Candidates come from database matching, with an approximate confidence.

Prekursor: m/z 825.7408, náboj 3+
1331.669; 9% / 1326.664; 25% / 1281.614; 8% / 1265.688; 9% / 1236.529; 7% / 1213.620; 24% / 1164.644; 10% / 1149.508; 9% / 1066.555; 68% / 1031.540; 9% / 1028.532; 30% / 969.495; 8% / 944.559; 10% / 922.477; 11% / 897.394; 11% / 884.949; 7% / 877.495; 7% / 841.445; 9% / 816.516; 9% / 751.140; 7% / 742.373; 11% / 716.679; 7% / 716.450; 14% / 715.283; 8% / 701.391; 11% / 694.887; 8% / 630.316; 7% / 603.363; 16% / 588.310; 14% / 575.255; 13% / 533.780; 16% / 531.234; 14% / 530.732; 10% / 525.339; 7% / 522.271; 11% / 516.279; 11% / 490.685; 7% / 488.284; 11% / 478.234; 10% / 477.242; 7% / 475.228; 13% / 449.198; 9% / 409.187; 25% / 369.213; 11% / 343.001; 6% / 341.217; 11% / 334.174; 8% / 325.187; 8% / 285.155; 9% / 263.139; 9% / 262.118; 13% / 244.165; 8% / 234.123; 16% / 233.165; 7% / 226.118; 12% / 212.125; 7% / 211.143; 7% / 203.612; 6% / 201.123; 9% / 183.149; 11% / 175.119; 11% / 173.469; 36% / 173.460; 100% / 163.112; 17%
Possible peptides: no reliable match
Observed mass: 2474.201 Da

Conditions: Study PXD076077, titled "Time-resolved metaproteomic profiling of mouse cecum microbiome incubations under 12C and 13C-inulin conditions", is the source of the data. Enzyme: trypsin. How were the spectra acquired? On Orbitrap Fusion, using HCD.